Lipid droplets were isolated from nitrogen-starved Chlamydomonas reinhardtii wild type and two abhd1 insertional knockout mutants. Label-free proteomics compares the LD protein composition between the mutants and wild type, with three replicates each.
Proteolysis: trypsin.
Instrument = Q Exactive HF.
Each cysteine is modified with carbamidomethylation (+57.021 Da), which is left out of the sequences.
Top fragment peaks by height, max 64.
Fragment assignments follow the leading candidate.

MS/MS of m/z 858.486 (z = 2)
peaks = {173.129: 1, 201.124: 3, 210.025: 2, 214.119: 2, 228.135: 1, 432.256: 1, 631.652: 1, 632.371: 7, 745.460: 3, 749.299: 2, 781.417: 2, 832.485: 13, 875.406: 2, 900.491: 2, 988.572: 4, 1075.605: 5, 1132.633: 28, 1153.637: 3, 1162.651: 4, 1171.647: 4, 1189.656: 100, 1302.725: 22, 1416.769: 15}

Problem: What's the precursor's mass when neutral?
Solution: From (m/z − 1.00728) × 2 we get 1714.957 Da.

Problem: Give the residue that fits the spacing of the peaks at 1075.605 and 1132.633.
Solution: The gap is 57.028, which matches glycine (G), residue mass 57.021.

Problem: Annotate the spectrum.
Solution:
y4+: 432.256
y6+: 632.371
y7+: 745.460
y8+: 832.485
y9+: 988.572
y10+: 1075.605
y11+: 1132.633
y12+: 1189.656
y13+: 1302.725
y14+: 1416.769
b2+: 201.124
b12+: 1171.647
b12-H2O+: 1153.637
a2+: 173.129
int(VN): 214.119
int(NL): 228.135

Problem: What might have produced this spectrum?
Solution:
- SLVNLGGSK(fo)SISISVAR: 90%

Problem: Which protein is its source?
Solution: Keratin, type II cytoskeletal 1 (KRT1, P04264, Homo sapiens), residues 66 to 82.

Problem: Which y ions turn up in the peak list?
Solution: y4, y6, y7, y8, y9, y10, y11, y12, y13 and y14.

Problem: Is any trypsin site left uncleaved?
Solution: No missed sites.